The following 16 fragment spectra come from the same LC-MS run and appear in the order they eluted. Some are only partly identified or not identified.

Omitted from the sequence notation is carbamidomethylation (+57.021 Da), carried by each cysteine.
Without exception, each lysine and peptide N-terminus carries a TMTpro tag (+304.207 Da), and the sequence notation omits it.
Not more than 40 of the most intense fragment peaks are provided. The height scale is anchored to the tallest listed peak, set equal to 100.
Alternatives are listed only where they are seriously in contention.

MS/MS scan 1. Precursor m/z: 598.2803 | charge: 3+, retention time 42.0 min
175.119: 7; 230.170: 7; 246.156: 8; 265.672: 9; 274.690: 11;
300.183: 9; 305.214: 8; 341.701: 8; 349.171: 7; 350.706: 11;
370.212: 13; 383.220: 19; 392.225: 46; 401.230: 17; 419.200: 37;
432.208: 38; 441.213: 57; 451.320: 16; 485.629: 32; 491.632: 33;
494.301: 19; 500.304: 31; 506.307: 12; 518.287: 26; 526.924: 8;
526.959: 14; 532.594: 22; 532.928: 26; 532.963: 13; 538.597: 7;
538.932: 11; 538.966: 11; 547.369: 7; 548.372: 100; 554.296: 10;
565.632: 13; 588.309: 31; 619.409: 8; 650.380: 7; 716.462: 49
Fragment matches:
265.67: b2-H3PO4++
274.69: y2++
305.21: tag ion
349.17: b3-H3PO4++
441.21: y8+++
451.32: y1
548.37: y2
619.41: y3
716.46: y4
Match: S[Phospho]RS[Phospho]TT[Phospho]PAPK
Reliability: 75%
Also possible: S[Phospho]RS[Phospho]T[Phospho]TPAPK - 15%; S[Phospho]RST[Phospho]T[Phospho]PAPK - 5%
Neutral mass: 1791.819 Da

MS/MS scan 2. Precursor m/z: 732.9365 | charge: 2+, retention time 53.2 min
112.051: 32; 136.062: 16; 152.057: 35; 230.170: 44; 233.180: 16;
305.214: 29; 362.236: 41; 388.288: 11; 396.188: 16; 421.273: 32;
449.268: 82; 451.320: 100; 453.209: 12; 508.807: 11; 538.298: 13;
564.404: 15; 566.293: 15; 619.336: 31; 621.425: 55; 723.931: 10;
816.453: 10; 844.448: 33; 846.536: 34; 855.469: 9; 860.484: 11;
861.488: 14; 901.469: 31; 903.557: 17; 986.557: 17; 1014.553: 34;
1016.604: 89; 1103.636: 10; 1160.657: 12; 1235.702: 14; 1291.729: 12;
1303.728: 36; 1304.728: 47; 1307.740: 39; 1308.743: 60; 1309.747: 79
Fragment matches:
305.21: tag ion
362.24: b1
396.19: int(P[Oxidation]GPQ)
421.27: a2
449.27: b2
451.32: y1
453.21: int(P[Oxidation]GPQG)
508.81: y7++
564.40: y2
566.29: int(P[Oxidation]GPQGI)
619.34: b4
621.43: y3
723.93: precursor-H2O++
816.45: a6
844.45: b6
846.54: y5
901.47: b7
903.56: y6
986.56: a8
1014.55: b8
1016.60: y7
1103.64: y8
Match: GSP[Oxidation]GPQGIK
Reliability: 90%
Error: -0.6 ppm; Neutral mass: 1463.858 Da

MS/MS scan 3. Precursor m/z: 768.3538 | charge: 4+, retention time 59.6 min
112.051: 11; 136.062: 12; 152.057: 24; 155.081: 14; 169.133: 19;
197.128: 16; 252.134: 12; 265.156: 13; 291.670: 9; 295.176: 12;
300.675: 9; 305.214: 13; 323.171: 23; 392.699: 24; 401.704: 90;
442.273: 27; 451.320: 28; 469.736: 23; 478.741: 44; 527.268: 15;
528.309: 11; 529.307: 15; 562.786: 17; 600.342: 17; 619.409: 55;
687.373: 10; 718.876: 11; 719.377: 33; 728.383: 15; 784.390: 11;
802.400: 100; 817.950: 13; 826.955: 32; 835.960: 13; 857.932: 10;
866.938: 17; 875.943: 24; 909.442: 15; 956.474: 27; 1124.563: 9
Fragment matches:
155.08: int(PG)
169.13: int(PV-CO)
197.13: int(PV)
252.13: int(PGP)
265.16: b2++
291.67: b3-H2O++
300.68: b3++
305.21: tag ion
323.17: int(PGPA)
392.70: b5-H2O++
401.70: b5++
442.27: b1
451.32: y1
469.74: b7-H2O++
478.74: b7++
527.27: b8++
529.31: b2
562.79: b9++
600.34: b3
619.41: y3
687.37: b4
784.39: b5-H2O
802.40: b5
956.47: b7
1124.56: b9
Match: HSASDPGPAPVVNS[Phospho]SSRS[Phospho]SS[Phospho]PAK
Reliability: 10%
Also possible: HSASDPGPAPVVNSSS[Phospho]RS[Phospho]SS[Phospho]PAK - 5%; HSASDPGPAPVVNSS[Phospho]SRS[Phospho]SS[Phospho]PAK - 5%; HSASDPGPAPVVNSS[Phospho]S[Phospho]RSSS[Phospho]PAK - 5%; another sequence or form - 75%
Neutral mass: 3069.386 Da

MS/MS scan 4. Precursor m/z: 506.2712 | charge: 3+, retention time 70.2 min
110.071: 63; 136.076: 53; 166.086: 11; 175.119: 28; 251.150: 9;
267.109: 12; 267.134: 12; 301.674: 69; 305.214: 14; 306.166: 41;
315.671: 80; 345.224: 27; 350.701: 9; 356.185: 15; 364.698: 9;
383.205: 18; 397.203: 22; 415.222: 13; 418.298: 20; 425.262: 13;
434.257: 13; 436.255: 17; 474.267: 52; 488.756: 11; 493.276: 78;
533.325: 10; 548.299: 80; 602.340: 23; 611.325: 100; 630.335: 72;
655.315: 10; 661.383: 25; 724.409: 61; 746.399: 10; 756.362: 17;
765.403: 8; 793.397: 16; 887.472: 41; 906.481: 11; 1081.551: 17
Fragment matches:
110.07: immonium H
136.08: immonium Y
175.12: y1
251.15: int(LH)
267.11: int(HE)
305.21: tag ion
306.17: y5++
315.67: b3++
345.22: y3
397.20: b4++
436.26: b1
474.27: y4
493.28: b2
602.34: a3
611.33: y5
630.34: b3
724.41: y6
765.40: a4
793.40: b4
887.47: y7
906.48: b5
1081.55: y9
Match: MGHYLHEVAR
Reliability: 99%
Error: -1.5 ppm; Neutral mass: 1515.792 Da; Specificity: one end was not made by the enzyme

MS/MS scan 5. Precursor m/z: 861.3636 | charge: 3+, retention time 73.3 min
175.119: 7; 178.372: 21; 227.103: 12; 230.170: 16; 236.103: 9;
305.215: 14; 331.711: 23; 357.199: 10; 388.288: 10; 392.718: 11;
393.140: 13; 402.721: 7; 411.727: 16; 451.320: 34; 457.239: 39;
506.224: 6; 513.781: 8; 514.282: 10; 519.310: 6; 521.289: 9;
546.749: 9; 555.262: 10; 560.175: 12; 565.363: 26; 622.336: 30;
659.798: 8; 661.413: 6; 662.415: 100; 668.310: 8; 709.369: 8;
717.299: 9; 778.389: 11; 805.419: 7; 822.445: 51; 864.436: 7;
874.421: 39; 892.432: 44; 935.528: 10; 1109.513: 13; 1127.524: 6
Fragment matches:
227.10: int(PE)
305.22: tag ion
331.71: y3++
411.73: y4++
451.32: y1
521.29: b2
565.36: y2
622.34: b3
662.42: y3
709.37: b4
778.39: b5-H3PO4
805.42: y4-NH3
822.45: y4
892.43: b6-H3PO4
935.53: y5
Match: SETSS[Phospho]NPS[Phospho]S[Phospho]PEICPNK
Reliability: 95%
Error: -0.7 ppm; Neutral mass: 2581.069 Da

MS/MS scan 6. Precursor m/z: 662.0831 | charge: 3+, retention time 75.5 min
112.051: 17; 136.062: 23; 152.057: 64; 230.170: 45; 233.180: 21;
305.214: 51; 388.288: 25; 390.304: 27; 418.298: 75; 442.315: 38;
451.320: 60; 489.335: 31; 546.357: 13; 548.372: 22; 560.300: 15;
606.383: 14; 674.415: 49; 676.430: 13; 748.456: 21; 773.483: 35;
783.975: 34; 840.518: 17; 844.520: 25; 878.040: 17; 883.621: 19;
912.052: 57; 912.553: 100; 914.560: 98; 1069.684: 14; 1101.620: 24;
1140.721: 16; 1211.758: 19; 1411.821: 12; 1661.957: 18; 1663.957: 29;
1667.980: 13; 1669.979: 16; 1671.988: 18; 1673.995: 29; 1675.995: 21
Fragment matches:
305.21: tag ion
390.30: a1
418.30: b1
442.32: y2++
451.32: y1
489.34: b2
546.36: b3
606.38: y6++
674.42: b4
748.46: y9++
773.48: b5
783.98: y10++
844.52: b6
883.62: y2
1069.68: y4
1101.62: b9
1140.72: y5
1211.76: y6
Match: IAGQVAAAN[Deamidated]KK
Reliability: 99%
Error: -1.2 ppm; Neutral mass: 1983.227 Da

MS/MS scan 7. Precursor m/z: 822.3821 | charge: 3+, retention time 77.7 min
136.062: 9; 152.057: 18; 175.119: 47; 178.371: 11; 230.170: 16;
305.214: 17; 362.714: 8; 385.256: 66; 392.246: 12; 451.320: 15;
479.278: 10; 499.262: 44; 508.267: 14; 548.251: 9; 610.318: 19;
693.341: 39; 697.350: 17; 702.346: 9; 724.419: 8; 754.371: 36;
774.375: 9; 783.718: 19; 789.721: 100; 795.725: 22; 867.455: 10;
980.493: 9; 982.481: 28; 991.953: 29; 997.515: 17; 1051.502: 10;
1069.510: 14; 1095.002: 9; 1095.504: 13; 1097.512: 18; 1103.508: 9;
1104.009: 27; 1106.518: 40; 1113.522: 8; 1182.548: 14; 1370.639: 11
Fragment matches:
175.12: y1
305.21: tag ion
362.71: y7-H3PO4++
385.26: y3
392.25: b1
479.28: b2
499.26: y10-H3PO4++
548.25: y10++
610.32: b3
693.34: y14-H3PO4++
697.35: b4
724.42: y7-H3PO4
754.37: b5
789.72: precursor-H3PO4+++
867.46: b6
982.48: b7
991.95: b18-H3PO4++
997.52: y10-H3PO4
1051.50: b8-H2O
1069.51: b8
1370.64: b11
Match: SSMSGLDSVSDSGEGRGS[Phospho]PLR
Reliability: 99%
Error: +0.8 ppm; Neutral mass: 2464.124 Da; Specificity: one end was not made by the enzyme

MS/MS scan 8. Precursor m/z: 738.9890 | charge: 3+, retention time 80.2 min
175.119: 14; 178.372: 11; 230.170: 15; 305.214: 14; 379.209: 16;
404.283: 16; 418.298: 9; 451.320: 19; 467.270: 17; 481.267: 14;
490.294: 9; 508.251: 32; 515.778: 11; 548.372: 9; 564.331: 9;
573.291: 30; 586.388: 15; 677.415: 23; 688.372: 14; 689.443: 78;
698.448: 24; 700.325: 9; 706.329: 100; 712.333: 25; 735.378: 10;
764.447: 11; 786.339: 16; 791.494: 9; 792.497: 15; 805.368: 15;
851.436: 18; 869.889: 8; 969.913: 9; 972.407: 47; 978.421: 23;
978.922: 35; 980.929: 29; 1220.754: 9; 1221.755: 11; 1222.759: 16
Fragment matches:
175.12: y1
305.21: tag ion
379.21: y3
418.30: b1
481.27: b5++
508.25: y4
515.78: b6-H3PO4++
573.29: b7-H3PO4++
706.33: precursor-H3PO4+++
786.34: y6
805.37: b11-H3PO4++
869.89: b12-H3PO4++
972.41: y8
Match: IEREES[Phospho]DGEYDEFGR
Reliability: 99%
Error: +0.6 ppm; Neutral mass: 2213.945 Da; Specificity: one end was not made by the enzyme

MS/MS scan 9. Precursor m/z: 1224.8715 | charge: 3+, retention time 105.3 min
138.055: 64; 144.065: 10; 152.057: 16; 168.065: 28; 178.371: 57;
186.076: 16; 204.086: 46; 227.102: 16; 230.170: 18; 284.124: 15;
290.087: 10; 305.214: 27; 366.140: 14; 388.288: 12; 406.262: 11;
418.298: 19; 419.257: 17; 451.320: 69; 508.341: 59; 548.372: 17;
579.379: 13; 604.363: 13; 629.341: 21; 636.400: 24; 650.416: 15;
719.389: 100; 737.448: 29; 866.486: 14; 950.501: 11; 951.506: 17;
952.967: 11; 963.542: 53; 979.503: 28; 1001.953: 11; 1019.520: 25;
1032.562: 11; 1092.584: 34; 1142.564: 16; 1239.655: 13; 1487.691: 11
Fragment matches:
227.10: int(PE)
305.21: tag ion
418.30: b1
451.32: y1
508.34: y2
604.36: b3
629.34: y10-H3PO4++
636.40: y3
719.39: b4
737.45: y4
866.49: y5
951.51: a6
963.54: y6
979.50: b6
1032.56: y7-H3PO4
1142.56: b7
Match: LGEDPYYTENGGGQGYS[Phospho]SGPGAS[Phospho]PETQGK with an M+1 precursor
Reliability: 30%
Also possible: LGEDPYYTENGGGQGYSS[Phospho]GPGAS[Phospho]PETQGK with an M+1 precursor - 25%; LGEDPYYT[Phospho]ENGGGQGYSSGPGAS[Phospho]PETQGK with an M+1 precursor - 25%; LGEDPYYTENGGGQGY[Phospho]SSGPGAS[Phospho]PETQGK with an M+1 precursor - 10%
Neutral mass: 3671.593 Da (M+1 peak)

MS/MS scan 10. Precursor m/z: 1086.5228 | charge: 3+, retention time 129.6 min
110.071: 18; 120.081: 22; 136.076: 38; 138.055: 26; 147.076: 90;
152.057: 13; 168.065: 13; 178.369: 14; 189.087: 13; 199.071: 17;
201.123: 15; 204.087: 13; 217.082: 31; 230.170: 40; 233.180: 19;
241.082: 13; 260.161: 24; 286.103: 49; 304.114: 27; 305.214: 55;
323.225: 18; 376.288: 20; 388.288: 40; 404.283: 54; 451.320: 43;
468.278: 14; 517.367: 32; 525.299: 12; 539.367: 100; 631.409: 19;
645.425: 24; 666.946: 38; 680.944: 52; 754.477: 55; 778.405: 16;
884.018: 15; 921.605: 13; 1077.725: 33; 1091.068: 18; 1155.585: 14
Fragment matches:
120.08: immonium F
147.08: y1
189.09: int(TS)
199.07: int(SE-H2O)
201.12: int(SL)
217.08: int(SE)
260.16: y2
286.10: int(SES-H2O)
304.11: int(SES)
305.21: tag ion
376.29: a1
404.28: b1
517.37: b2
539.37: b4++
631.41: b6++
645.43: b3
680.94: b7++
754.48: b8++
884.02: b11++
1077.73: b4
1091.07: b15-H3PO4++
1155.59: b16-H3PO4++
Match: VLQKPSVFGSDS[Phospho]DDDETSVSESLQ
Reliability: 60%
Also possible: VLQKPSVFGSDSDDDETS[Phospho]VSESLQ - 10%; VLQKPSVFGSDSDDDETSVS[Phospho]ESLQ - 10%; VLQKPSVFGSDSDDDETSVSES[Phospho]LQ - 5%
Neutral mass: 3256.547 Da

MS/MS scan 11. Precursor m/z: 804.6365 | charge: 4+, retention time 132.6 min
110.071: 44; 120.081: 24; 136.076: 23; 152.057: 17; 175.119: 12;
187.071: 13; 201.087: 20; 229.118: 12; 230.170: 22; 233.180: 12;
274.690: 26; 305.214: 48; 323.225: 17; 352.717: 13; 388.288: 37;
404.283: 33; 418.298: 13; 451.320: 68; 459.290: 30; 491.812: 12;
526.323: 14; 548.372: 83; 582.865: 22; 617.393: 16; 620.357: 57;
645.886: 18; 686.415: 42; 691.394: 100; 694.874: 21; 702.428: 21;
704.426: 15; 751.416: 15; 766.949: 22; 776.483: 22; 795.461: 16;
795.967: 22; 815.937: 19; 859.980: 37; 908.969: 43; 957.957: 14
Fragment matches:
274.69: y2++
305.21: tag ion
352.72: y4-H3PO4++
451.32: y1
491.81: b4++
526.32: b5-H3PO4++
548.37: y2
582.87: b6-H3PO4++
617.39: y3-H3PO4
694.87: b8-H3PO4++
704.43: y4-H3PO4
751.42: b9-H3PO4++
815.94: b10-H3PO4++
908.97: b12-H3PO4++
957.96: b12++
Match: SSKAS[Phospho]LGS[Phospho]LEGEVEAEASS[Phospho]PK
Reliability: 90%
Error: -3.2 ppm; Neutral mass: 3214.517 Da

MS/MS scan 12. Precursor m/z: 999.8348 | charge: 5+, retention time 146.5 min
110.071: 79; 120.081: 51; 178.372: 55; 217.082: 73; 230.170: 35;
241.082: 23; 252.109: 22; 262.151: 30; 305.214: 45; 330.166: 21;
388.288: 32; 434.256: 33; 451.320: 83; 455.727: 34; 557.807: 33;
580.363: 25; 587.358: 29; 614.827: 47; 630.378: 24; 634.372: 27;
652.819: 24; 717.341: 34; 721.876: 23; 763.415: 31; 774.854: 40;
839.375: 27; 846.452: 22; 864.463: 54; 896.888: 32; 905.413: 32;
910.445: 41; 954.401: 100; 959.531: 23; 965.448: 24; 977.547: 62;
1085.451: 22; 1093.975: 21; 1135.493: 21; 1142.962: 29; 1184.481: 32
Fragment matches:
110.07: immonium H
252.11: y4-NH3++
262.15: y2
305.21: tag ion
557.81: b7++
614.83: b8++
634.37: b3
721.88: b10++
763.42: b4
846.45: b5-H2O
864.46: b5
959.53: b6-H2O
977.55: b6
Match: SLEETLHNVDLS[Phospho]S[Phospho]DDELPRDEEALEDS[Phospho]AEEKMEESR
Reliability: 25%
Also possible: SLEETLHNVDLSS[Phospho]DDELPRDEEALEDS[Phospho]AEEKMEES[Phospho]R - 5%; another sequence or form - 70%
Neutral mass: 4994.138 Da

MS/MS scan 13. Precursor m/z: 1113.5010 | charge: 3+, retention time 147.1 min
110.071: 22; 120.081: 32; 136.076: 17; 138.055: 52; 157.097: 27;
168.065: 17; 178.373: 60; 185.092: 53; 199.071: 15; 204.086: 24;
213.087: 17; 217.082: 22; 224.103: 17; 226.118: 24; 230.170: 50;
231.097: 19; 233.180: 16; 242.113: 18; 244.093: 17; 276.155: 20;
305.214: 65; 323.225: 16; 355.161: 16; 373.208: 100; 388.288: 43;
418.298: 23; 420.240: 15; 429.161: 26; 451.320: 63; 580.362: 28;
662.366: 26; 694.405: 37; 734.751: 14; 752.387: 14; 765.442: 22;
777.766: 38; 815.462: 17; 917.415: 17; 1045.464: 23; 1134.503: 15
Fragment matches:
120.08: immonium F
224.10: int(PSG-H2O)
242.11: int(PSG)
276.16: y3
305.21: tag ion
373.21: y4
418.30: b1
662.37: b3
917.42: b13-H3PO4++
1134.50: b17-H3PO4++
Match: LEDQMQEDREEGS[Phospho]FTEGLSEASLPSGL
Reliability: 50%
Also possible: another sequence or form - 50%
Neutral mass: 3337.481 Da

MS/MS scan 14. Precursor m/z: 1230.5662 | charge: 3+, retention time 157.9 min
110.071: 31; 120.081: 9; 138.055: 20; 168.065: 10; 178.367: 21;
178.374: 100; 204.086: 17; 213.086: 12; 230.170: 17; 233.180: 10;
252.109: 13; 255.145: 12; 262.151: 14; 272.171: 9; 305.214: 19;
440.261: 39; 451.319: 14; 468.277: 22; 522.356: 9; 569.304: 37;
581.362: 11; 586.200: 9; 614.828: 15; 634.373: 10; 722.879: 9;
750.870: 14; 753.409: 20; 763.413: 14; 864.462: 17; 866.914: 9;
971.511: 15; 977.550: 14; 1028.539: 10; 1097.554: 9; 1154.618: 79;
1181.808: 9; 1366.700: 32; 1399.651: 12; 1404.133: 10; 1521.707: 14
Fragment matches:
110.07: immonium H
120.08: immonium F
213.09: int(DP)
255.15: y2-NH3
272.17: y2
305.21: tag ion
440.26: y4
468.28: b1
569.30: y5
581.36: b2
753.41: b4
866.91: b14-H3PO4++
971.51: b6
1028.54: b7
1097.55: b8-H3PO4
1154.62: y10
1366.70: y12
1521.71: b11
Match: YLGDAFGS[Phospho]PQTDHGFETDPDPFLLDEPAPR with an M+1 precursor
Reliability: 85%
Also possible: another sequence or form - 15%
Neutral mass: 3688.677 Da (M+1 peak)

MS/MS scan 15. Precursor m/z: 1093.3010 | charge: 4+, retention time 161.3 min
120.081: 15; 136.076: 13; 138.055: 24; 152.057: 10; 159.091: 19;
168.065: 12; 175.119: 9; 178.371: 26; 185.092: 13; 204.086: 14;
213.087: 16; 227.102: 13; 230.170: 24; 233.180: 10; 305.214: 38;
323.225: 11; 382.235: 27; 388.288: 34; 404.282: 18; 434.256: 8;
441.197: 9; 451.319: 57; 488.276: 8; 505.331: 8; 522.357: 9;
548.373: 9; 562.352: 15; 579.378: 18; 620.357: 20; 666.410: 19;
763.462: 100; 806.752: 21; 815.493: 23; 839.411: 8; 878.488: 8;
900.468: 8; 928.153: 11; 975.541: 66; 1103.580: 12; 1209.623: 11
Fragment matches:
136.08: immonium Y
159.09: immonium W
185.09: int(PS)
213.09: int(PD)
305.21: tag ion
382.24: y4++
404.28: b1
451.32: y1
488.28: y6++
505.33: b2
562.35: y2-NH3
579.38: y2
620.36: b3
666.41: y3
763.46: y4
878.49: y5
975.54: y6
Match: VTDS[Phospho]GSSEEKLYS[Phospho]LHPDPIATWLVPDPSQK with an M+1 precursor
Reliability: 15%
Also possible: VTDS[Phospho]GSS[Phospho]EEKLYSLHPDPIATWLVPDPSQK with an M+1 precursor - 15%; VTDS[Phospho]GS[Phospho]SEEKLYSLHPDPIATWLVPDPSQK with an M+1 precursor - 10%; VTDSGS[Phospho]SEEKLYS[Phospho]LHPDPIATWLVPDPSQK with an M+1 precursor - 10%; another sequence or form - 50%
Neutral mass: 4369.175 Da (M+1 peak)

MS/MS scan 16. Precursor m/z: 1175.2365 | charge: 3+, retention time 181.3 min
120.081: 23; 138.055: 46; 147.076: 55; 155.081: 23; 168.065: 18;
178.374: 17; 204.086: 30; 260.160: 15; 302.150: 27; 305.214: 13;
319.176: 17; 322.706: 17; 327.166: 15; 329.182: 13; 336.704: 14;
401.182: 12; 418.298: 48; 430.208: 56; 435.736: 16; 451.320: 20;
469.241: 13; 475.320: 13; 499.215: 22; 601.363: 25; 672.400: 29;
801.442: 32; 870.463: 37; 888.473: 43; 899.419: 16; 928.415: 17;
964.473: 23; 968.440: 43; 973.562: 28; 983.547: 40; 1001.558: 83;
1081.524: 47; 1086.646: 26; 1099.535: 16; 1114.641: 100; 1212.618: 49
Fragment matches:
120.08: immonium F
147.08: y1
155.08: int(PG)
260.16: y2
302.15: int(PGF)
305.21: tag ion
327.17: int(QPT)
329.18: int(GTGL)
418.30: b1
430.21: int(PGFQ)
475.32: b2
499.22: int(PTQGD)
601.36: b4-H3PO4
672.40: b5-H3PO4
801.44: b6-H3PO4
888.47: b7-H3PO4
899.42: b6
964.47: y10
968.44: b7-H2O
1001.56: b8-H3PO4
1081.52: b8-H2O
1099.54: b8
1114.64: b9-H3PO4
1212.62: b9
Match: LGGS[Phospho]AESLIPGFQPTQGDAFTTPSFSAGTGLQ
Reliability: 90%
Error: -0.1 ppm; Neutral mass: 3522.688 Da; Specificity: one end was not made by the enzyme

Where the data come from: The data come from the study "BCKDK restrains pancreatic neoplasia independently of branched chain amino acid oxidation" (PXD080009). Sample: Mus musculus. Pancreas ground under liquid nitrogen, lysed with SDC, S-trap tryptic digestion, TMTpro 16-plex labelling, Fe-NTA phosphopeptide enrichment, nanoLC Orbitrap Fusion Lumos with FAIMS, DDA hrMS2. Peptides were generated by digestion with trypsin. Instrument and fragmentation method: Orbitrap Fusion Lumos, HCD.